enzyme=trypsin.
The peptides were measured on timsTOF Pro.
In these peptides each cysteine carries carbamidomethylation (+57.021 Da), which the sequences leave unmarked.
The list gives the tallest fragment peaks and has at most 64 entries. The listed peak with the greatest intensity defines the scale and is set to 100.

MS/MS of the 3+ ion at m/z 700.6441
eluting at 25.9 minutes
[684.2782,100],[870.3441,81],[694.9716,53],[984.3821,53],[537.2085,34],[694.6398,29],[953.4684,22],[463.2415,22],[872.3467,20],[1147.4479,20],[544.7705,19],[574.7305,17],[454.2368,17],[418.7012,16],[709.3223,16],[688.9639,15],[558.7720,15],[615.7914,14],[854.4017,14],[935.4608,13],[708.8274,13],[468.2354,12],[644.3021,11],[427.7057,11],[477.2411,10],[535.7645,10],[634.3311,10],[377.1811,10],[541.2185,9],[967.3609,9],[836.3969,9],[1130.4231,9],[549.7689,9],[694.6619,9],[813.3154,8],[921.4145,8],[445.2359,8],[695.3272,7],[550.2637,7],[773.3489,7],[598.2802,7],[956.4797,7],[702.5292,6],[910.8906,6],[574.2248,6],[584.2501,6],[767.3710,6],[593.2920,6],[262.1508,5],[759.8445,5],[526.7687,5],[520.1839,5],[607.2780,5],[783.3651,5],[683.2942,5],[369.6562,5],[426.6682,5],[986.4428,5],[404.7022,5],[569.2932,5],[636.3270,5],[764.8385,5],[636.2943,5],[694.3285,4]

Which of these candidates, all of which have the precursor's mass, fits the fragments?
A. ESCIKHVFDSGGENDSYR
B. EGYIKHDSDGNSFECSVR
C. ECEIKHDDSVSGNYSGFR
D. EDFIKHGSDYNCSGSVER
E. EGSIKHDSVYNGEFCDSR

The peptide is EGSIKHDSVYNGEFCDSR (E). b and y ion matches: 2 for A, 1 for B, 0 for C, 0 for D and 18 for E.

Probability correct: 99%
Peak annotations:
m/z 262.1508: y2
m/z 377.1811: y3
m/z 418.7012: b8-H2O^2
m/z 426.6682: y7-H2O^2
m/z 427.7057: b8^2
m/z 468.2354: b9-H2O^2
m/z 477.2411: b9^2
m/z 520.1839: y4-NH3
m/z 537.2085: y4
m/z 549.7689: b10-H2O^2
m/z 550.2637: b10-NH3^2
m/z 558.7720: b10^2
m/z 574.2248: y9^2
m/z 607.2780: b11-NH3^2
m/z 615.7914: b11^2
m/z 634.3311: b6-H2O
m/z 644.3021: b12^2
m/z 684.2782: y5
m/z 694.6398: precursor-H2O^3
m/z 694.9716: precursor-NH3^3
m/z 708.8274: b13^2
m/z 767.3710: b7
m/z 773.3489: b14-H2O^2
m/z 813.3154: y6
m/z 836.3969: b8-H2O
m/z 854.4017: b8
m/z 870.3441: y7
m/z 910.8906: b16-H2O^2
m/z 935.4608: b9-H2O
m/z 953.4684: b9
m/z 967.3609: y8-NH3
m/z 984.3821: y8
m/z 1130.4231: y9-NH3
m/z 1147.4479: y9